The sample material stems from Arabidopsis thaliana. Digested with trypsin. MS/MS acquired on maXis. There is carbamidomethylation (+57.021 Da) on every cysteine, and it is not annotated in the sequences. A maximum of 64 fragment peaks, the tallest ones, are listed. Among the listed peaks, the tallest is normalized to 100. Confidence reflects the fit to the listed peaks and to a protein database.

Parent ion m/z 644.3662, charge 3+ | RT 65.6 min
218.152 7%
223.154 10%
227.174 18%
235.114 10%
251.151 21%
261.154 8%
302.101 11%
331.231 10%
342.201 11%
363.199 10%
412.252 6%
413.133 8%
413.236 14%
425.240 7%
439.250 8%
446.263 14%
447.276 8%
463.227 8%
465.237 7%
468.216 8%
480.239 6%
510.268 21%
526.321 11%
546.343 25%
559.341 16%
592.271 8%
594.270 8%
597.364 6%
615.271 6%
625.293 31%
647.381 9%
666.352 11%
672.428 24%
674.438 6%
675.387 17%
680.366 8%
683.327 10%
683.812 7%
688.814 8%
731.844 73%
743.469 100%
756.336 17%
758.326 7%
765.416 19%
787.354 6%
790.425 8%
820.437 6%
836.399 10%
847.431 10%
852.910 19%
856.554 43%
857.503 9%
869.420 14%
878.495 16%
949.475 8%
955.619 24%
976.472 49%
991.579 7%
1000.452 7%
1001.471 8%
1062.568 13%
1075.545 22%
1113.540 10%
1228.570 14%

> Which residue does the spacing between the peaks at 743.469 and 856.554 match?
gap=113.085; residue=leucine or isoleucine (L/I); residue mass=113.084

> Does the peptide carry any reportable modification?
Yes. The peptide carries the following: deamidation on N7.

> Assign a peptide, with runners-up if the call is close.
HLPVVEN[Deamidated]GEVIALLDIAK (prob. 0.98)

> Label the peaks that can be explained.
743.469 [y7+] | 976.472 [b9+] | 856.554 [y8+] | 546.343 [b5+] | 955.619 [y9+] | 672.428 [y6+] | 1075.545 [b10+] | 251.151 [b2+] | 227.174 [int LL] | 675.387 [b6+] | 559.341 [y5+] | 446.263 [y4+] | 302.101 [int EN[Deamidated]G] | 342.201 [int EVI] | 223.154 [a2+] | 847.431 [b8+] | 331.231 [y3+] | 447.276 [b4+] | 218.152 [y2+] | 425.240 [int PVVE]

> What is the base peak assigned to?
The peak at m/z 743.469 comes from y7+, that is, the last 7 residues (ALLDIAK), charge 1+.

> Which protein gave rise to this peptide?
CBS domain-containing protein CBSCBSPB4 (CBSCBSPB4, Q0WLC7), residues 160 to 177; it is shared, with other genes numbering 4.

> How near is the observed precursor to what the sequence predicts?
Calc. m/z 644.3665, error -0.4 ppm.

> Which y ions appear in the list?
y2, y3, y4, y5, y6, y7, y8 and y9.